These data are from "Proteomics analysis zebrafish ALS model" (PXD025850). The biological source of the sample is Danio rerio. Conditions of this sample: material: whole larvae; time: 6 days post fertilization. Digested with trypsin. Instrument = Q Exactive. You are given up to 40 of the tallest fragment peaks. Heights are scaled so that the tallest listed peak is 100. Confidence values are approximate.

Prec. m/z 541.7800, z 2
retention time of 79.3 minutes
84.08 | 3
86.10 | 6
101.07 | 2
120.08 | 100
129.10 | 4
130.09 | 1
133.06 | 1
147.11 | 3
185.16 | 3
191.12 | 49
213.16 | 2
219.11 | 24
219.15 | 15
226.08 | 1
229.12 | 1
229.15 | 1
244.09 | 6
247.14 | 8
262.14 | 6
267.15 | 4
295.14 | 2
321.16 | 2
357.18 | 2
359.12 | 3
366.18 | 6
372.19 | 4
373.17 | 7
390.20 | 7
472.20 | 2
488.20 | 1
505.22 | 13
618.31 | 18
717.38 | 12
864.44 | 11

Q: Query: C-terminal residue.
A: Lysine, written K.

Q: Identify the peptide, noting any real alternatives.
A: AFFVIDQDK 0.99

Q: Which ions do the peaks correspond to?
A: 147.11: y1, 262.14: y2, 390.20: y3, 505.22: y4, 618.31: y5, 717.38: y6, 864.44: y7, 219.11: b2, 366.18: b3, 129.10: y1-H2O, 130.09: y1-NH3, 372.19: y3-H2O, 373.17: y3-NH3, 488.20: y4-NH3, 191.12: a2, 185.16: int VI-CO, 213.16: int VI, 219.15: int FV-CO, 229.12: int ID, 244.09: int DQ, 247.14: int FV, 267.15: int FF-CO, 295.14: int FF, 357.18: int IDQ, 359.12: int DQD, 472.20: int IDQD, 84.08: imm K-NH3, 86.10: imm L/I, 101.07: imm Q, 120.08: imm F

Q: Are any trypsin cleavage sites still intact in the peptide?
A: Missed cleavages: none.

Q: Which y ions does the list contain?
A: y1, y2, y3, y4, y5, y6 and y7.

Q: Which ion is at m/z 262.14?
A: m/z 262.14 is due to y2, that is, the last 2 residues (DK), charge 1+.

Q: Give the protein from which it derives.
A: Parvalbumin-2 (pvalb2, Q9I8V0), residues 47 to 55.